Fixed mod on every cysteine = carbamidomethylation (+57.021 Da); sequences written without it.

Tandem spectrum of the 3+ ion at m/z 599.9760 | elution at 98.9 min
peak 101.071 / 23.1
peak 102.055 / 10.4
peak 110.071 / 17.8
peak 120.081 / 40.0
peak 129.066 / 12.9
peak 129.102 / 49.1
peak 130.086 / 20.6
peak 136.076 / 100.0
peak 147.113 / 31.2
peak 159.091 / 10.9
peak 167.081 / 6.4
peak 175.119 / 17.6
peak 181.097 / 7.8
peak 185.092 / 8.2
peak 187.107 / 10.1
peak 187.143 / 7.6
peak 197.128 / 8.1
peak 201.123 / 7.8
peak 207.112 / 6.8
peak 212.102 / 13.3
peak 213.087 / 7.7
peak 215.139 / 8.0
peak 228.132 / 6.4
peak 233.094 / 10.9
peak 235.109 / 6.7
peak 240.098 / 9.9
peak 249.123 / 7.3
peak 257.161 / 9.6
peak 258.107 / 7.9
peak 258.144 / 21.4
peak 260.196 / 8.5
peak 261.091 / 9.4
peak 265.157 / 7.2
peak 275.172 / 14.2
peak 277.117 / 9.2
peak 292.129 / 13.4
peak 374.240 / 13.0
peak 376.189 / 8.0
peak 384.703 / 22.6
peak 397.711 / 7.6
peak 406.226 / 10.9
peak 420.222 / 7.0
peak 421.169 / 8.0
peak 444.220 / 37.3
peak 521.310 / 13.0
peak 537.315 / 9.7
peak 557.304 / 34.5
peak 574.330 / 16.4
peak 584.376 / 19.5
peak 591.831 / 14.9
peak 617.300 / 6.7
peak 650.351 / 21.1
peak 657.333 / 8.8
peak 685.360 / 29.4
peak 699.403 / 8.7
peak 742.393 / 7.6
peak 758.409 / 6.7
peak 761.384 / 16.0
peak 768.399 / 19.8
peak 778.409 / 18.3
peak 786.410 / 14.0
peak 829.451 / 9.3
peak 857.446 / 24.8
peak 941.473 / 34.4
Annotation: y1 +K = 147.113; y2 +Q = 275.172; y3 +V = 374.240; y4 +F = 521.310; y5 +E = 650.351; y6 +Q = 778.409; y7 +Y = 941.473; b4 = 444.220; b5 +L = 557.304; b6 +Q = 685.360; b7 +T = 786.410; b8 +A = 857.446; y1-H2O = 129.102; y1-NH3 = 130.086; y2-H2O = 257.161; y2-NH3 = 258.144; y6-NH3 = 761.384; b7-H2O = 768.399; b7-H2O++ = 384.703; b8-H2O++ = 420.222; a8 = 829.451; int. AY-CO = 207.112; int. AY = 235.109; int. QE-H2O = 240.098; int. EF-CO = 249.123; int. QE = 258.107; int. EF = 277.117; int. YQ = 292.129; int. EFV = 376.189; int. YQE = 421.169; immonium Q = 101.071; immonium E = 102.055; immonium F = 120.081; immonium Y = 136.076
Matches:
- ARTDLQTAYQEFVQK (0.99)
Mods: none
Monoisotopic mass: 1796.9057 Da
Explained intensity: 70%
Measured neutral mass: 1796.906 Da

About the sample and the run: The origin of the sample is Mus musculus. Experimental condition: genotype: wild type; material: intestine; extract: integral membrane fraction (carbonate-extracted); time: adult. Cleaved with trypsin.